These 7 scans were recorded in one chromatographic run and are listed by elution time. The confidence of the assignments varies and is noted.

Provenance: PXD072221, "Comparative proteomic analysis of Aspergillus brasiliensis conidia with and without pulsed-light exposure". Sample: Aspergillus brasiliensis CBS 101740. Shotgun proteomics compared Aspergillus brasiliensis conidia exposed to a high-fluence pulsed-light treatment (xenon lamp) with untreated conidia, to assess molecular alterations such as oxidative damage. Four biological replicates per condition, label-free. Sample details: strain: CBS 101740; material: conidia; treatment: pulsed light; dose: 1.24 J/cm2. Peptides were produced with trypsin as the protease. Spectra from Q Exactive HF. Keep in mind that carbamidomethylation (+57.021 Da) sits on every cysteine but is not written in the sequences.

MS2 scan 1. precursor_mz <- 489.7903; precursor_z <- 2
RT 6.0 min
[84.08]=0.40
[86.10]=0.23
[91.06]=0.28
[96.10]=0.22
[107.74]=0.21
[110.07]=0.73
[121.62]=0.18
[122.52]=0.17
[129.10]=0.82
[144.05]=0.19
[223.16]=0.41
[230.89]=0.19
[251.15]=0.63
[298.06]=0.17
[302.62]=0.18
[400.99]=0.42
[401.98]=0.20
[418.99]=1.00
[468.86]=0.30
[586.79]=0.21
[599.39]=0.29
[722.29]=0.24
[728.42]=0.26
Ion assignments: 84.08: Imm-K-NH3; 86.10: Imm-L/I; 110.07: Imm-H; 129.10: y1-H2O; 223.16: a2; 251.15: b2; 599.39: y6; 728.42: y7
Best hit: HLEPLKGGK, low

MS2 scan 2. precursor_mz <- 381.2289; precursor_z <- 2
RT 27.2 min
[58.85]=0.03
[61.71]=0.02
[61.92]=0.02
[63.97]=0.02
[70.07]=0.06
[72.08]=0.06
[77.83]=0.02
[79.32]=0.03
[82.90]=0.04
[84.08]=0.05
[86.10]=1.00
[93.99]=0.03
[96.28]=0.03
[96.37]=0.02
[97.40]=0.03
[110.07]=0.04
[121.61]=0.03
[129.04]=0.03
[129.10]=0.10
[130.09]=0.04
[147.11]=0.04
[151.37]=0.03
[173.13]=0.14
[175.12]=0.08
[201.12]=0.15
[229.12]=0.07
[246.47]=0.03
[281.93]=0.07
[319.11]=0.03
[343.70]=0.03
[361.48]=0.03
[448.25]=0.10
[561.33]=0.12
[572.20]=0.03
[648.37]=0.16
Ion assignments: 72.08: Imm-V; 86.10: Imm-L/I; 173.13: a2; 175.12: y1; 201.12: b2; 448.25: y4; 561.33: y5; 648.37: y6
Best hit: ISLSSVR, moderate

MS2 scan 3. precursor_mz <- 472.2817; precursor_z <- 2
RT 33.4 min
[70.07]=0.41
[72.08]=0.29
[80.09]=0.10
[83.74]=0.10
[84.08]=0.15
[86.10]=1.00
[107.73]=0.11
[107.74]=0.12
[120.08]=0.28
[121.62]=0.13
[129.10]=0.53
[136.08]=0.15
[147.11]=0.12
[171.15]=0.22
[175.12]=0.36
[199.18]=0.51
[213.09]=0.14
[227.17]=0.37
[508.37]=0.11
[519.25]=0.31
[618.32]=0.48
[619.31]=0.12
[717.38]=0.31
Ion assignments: 72.08: Imm-V; 86.10: Imm-L/I; 175.12: y1; 199.18: a2; 227.17: b2; 519.25: y5; 618.32: y6; 717.38: y7
Best hit: LLVVGTADR, high
Mass error: -1.0 ppm

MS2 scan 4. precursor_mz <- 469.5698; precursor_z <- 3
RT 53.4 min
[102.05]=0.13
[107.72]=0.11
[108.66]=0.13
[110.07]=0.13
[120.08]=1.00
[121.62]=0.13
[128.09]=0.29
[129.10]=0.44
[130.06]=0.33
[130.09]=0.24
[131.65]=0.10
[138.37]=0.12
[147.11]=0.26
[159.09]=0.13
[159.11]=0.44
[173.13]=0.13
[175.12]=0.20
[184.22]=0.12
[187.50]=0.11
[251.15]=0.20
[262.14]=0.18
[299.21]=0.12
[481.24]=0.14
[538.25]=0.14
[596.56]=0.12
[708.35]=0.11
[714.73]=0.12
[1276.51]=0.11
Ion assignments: 102.05: Imm-E; 110.07: Imm-H; 120.08: Imm-F; 129.10: y1-H2O; 130.09: y1-NH3; 147.11: y1; 251.15: b2; 481.24: b4; 538.25: y4; 708.35: y6
Best hit: HLTEFAGLDFEK, high
Mass error: -0.1 ppm

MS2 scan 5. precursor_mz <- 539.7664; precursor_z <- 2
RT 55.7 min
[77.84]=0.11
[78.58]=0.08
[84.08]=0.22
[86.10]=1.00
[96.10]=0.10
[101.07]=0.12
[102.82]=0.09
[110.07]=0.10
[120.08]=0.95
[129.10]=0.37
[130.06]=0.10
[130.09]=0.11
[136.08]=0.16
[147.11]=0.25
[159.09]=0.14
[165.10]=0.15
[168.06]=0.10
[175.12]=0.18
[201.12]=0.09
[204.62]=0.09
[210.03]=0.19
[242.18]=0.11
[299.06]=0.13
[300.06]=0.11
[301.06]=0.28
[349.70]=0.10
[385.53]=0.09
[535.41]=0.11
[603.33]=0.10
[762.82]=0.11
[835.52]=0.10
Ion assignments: no assignments
Best hit: no peptide assigned

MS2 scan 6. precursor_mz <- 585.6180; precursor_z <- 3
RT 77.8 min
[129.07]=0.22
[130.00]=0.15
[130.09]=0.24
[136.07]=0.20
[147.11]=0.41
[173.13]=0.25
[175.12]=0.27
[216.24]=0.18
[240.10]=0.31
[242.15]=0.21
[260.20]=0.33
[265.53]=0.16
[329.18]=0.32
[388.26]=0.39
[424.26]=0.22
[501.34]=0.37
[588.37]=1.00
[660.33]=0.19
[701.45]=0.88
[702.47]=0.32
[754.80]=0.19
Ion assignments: no assignments
Best hit: unidentified

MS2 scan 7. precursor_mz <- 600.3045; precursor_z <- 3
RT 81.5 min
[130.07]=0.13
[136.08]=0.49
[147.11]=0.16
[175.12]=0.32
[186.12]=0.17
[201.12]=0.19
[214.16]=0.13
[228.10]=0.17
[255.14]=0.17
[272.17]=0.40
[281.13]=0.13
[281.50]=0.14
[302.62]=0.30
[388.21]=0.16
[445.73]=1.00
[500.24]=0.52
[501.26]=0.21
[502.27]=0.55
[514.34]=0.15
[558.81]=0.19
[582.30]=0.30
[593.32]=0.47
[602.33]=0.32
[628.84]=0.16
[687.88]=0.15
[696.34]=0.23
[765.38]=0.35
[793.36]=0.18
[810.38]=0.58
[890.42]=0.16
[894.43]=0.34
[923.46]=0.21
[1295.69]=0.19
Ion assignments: no assignments
Best hit: no peptide assigned